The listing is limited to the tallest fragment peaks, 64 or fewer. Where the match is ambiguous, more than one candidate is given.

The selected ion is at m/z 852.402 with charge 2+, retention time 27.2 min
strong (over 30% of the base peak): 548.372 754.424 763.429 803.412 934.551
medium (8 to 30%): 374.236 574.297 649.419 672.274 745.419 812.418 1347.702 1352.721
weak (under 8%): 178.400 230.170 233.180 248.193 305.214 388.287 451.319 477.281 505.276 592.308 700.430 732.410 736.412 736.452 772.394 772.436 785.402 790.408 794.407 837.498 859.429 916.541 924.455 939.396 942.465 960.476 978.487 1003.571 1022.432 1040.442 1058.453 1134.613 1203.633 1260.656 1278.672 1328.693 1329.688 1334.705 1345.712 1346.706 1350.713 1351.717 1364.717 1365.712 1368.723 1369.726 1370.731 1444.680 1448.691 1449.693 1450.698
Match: (tmtpro)-S(ph)MS(ph)PTSTPK(tmtpro) (0.99)
Modifications: a TMTpro tag on the N-terminus, phosphorylation on S1, phosphorylation on S3 and a TMTpro tag on K9 | Calculated mass: 1702.7899 Da | Intensity explained: 35% | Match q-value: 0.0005 | Protein: Pre-mRNA cleavage complex 2 protein Pcf11 (PCF11, O94913) | Measured neutral mass: 1702.789 Da
Fragment ions: 451.32 = y1 | 548.37 = y2 | 649.42 = y3 | 736.45 = y4 | 837.50 = y5 | 934.55 = y6 | 916.54 = y6-18 | 1003.57 = y7-98 | 1134.61 = y8-98 | 505.28 = b2-98 | 672.27 = b3-98 | 1058.45 = b7-98 | 803.41 = parent-98^2 | 305.21 = tag ion

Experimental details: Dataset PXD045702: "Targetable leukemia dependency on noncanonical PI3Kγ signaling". Sampled organism(s): Homo sapiens. The study examines the dependency of acute leukemia cells on noncanonical PI3Kγ signaling, including PAK1 as a substrate, and the effects of the PI3Kγ inhibitor eganelisib. These runs are two injections of one TMTpro-18plex multiplexed phosphopeptide-enriched sample, so the conditions are mixed within each run. Digestion was done with trypsin. Fragmentation was carried out by HCD, with Orbitrap Fusion Lumos as the instrument.